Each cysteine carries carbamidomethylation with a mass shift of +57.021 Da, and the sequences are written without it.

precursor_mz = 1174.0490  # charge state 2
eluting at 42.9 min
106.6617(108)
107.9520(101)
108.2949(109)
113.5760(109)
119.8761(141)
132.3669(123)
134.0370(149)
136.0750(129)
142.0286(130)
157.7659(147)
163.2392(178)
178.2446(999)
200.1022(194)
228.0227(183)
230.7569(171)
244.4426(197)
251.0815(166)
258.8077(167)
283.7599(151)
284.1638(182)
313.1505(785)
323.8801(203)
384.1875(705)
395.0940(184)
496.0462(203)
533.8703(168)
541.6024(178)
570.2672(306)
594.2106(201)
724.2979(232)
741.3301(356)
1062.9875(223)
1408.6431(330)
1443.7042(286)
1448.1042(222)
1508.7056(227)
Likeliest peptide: [+26.0157]-TGQAWNGVVAGNNDASLM[+15.9949]GSDIK [low, 40%]
Precursor neutral mass: 2346.083 Da
Matched peaks:
- b3, 313.15
- b4, 384.19
- b7, 741.33
- y14, 1408.64
- b5, 570.27
- y15-CH4SO, 1443.70
- b7-NH3, 724.30

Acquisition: Origin (species): Prevotella intermedia ATCC 25611 = DSM 20706. The sample: strain: ATCC 25611. Enzymatic digestion was performed using trypsin. MS instrument: Orbitrap Fusion Lumos.